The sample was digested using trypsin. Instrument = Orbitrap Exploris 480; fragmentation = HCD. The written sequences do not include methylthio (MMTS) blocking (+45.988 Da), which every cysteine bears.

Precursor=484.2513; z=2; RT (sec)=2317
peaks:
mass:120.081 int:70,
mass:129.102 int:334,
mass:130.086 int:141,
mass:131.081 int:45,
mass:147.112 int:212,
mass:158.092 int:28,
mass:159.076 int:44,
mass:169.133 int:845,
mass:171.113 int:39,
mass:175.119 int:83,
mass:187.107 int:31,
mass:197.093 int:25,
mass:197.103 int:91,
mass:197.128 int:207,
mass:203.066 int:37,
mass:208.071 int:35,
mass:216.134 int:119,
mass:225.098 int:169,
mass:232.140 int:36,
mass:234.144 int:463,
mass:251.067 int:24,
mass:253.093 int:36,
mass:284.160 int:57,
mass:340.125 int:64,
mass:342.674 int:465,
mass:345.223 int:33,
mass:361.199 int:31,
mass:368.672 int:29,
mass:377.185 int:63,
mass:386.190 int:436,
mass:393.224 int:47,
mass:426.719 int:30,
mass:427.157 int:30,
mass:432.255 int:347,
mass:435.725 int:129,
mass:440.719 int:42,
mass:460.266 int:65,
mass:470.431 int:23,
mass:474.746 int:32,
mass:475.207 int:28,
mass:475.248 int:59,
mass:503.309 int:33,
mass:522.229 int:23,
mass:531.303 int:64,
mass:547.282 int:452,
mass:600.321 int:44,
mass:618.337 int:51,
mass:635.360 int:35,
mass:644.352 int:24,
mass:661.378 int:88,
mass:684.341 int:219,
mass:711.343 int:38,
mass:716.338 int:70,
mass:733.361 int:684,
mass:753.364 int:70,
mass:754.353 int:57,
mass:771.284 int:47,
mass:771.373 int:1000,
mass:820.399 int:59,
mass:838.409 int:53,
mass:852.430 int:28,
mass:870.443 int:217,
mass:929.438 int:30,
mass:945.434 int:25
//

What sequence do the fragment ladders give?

Precursor m/z = 484.2513, charge = 2+, neutral mass = 966.488 Da.

y series read C-terminus first; origin at water plus a proton (19.018):
y1 175.119: +156.101 = R
y2 232.140: +57.021 = G
y3 345.223: +113.083 = L/I
y4 432.255: +87.032 = S
y5 547.282: +115.027 = D
y6 684.341: +137.059 = H
y7 771.373: +87.032 = S
y8 870.443: +99.070 = V
Mass difference, last y ion to MH+: 97.05 = P

Here is the b series, read from the N-terminus and starting from a proton (1.007):
b2 197.128: +196.121 = a gap that could be P + V
b3 284.160: +87.032 = S

The peptide comes out as PVSHDSLGR, calculated mass 966.488 Da. The mass differences alone cannot distinguish L from I.

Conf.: almost certain
Fragment annotation: {"y(1)": 175.119, "y(2)": 232.140, "y(3)": 345.223, "y(4)": 432.255, "y(5)": 547.282, "y(6)": 684.341, "y(6) 2+": 342.674, "y(7)": 771.373, "y(7) 2+": 386.190, "y(8)": 870.443, "y(8) 2+": 435.725, "b(2)": 197.128, "b(3)": 284.160, "y(1)-NH3": 158.092, "y(7)-H2O": 753.364, "y(7)-NH3": 754.353, "y(7)-H2O 2+": 377.185, "y(8)-H2O": 852.430, "y(8)-H2O 2+": 426.719, "a(2)": 169.133, "parent-H2O 2+": 475.248, "int. LG": 171.113, "int. VS": 187.107, "int. SH-CO": 197.103, "int. DS": 203.066, "int. SH": 225.098, "int. HD": 253.093, "int. SHD": 340.125, "int. SHDS": 427.157}